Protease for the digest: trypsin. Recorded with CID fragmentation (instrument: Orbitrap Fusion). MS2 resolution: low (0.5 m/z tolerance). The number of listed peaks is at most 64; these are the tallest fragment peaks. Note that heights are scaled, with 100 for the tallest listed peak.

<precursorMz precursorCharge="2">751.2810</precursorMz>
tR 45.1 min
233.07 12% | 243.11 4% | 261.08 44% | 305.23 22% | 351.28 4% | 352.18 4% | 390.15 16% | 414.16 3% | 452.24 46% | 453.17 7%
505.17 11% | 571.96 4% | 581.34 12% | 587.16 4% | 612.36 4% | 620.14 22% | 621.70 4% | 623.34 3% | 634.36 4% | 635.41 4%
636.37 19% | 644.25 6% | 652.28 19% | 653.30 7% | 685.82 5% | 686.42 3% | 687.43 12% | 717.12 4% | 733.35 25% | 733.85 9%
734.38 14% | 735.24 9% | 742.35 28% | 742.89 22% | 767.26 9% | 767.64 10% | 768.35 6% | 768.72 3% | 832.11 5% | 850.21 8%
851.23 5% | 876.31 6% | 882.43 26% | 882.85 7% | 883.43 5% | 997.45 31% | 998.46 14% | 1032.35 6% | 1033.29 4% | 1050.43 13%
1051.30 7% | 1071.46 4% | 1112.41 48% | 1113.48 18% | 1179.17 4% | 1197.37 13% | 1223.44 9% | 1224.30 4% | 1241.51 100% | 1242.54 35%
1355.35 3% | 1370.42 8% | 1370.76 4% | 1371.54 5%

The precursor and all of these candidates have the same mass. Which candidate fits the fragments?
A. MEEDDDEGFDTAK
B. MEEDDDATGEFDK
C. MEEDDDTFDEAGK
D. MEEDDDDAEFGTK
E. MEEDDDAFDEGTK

The peptide is MEEDDDDAEFGTK (D).

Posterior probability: 99%
Explained peaks: a2+ (233.07); b2-H2O+ (243.11); b2+ (261.08); y3+ (305.23); b3+ (390.15); y4+ (452.24); y4+ M+1 (453.17); b4+ (505.17); y5+ (581.34); b5+ (620.14); y6-H2O+ (634.36); y6-NH3+ (635.41); y6+ (652.28); y6+ M+1 (653.30); y12++ (685.82); b6+ (735.24); prec-H2O++ (742.35); y7+ (767.26); b7+ (850.21); b7+ M+1 (851.23); y8+ (882.43); y9+ (997.45); y9+ M+1 (998.46); b9-H2O+ (1032.35); b9-H2O+ M+1 (1033.29); b9+ (1050.43); b9+ M+1 (1051.30); y10+ (1112.41); y10+ M+1 (1113.48); b10+ (1197.37); y11-H2O+ (1223.44); y11-H2O+ M+1 (1224.30); y11+ (1241.51); y11+ M+1 (1242.54); b12+ (1355.35); y12+ (1370.42)